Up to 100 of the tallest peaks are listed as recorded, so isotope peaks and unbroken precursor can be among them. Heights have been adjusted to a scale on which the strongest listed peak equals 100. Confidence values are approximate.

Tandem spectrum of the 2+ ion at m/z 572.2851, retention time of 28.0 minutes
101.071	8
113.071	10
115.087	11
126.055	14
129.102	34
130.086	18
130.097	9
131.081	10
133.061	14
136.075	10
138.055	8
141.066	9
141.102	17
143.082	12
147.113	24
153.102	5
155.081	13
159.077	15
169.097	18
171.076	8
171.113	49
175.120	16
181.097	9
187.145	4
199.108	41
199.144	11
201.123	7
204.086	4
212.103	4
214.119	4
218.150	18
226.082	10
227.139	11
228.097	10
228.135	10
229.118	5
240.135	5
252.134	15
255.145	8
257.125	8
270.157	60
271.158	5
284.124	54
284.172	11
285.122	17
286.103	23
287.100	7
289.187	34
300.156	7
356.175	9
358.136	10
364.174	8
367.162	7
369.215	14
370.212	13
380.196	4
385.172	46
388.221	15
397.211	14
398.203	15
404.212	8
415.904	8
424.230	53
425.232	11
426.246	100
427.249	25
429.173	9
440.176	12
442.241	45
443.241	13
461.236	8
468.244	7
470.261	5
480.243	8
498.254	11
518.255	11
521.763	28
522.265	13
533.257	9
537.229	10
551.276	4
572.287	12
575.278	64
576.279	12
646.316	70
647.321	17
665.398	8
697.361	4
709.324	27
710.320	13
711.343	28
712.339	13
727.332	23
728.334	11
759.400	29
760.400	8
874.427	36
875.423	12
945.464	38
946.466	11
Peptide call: TPADLAGGGN[Deamidated]AAK
Confidence in the match: very strong, 99%
PTMs: deamidation on N10
Chemical formula: C47H78N14O19
Calculated monoisotopic mass: 1142.5568 Da
Bond coverage: 12 of 12
Protein: AP-3 complex subunit delta (g, P54362)
Order taken from the database: none
Ion assignments: 129.102 [y1-H2O]; 130.086 [y1-NH3]; 147.113 [y1]; 171.113 [a2]; 181.097 [b2-H2O]; 199.108 [b2]; 201.123 [y2-NH3]; 218.150 [y2]; 252.134 [b3-H2O]; 284.124 [int PAD]; 287.100 [int GGGN[Deamidated]]; 289.187 [y3]; 300.156 [int ADL]; 367.162 [b4-H2O]; 385.172 [b4]; 397.211 [int PADL]; 404.212 [y4]; 461.236 [y5]; 468.244 [int PADLA]; 470.261 [a5]; 480.243 [b5-H2O]; 498.254 [b5]; 518.255 [y6]; 521.763 [y12²⁺]; 522.265 [y12²⁺ iso1]; 572.287 [parent²⁺]; 575.278 [y7]; 576.279 [y7 iso1]; 646.316 [y8]; 647.321 [y8 iso1]; 759.400 [y9]; 760.400 [y9 iso1]; 874.427 [y10]; 875.423 [y10 iso1]; 945.464 [y11]; 946.466 [y11 iso1]

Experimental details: The material is from Drosophila melanogaster. The enzyme used for digestion was trypsin. Which instrument and fragmentation? Q Exactive and HCD.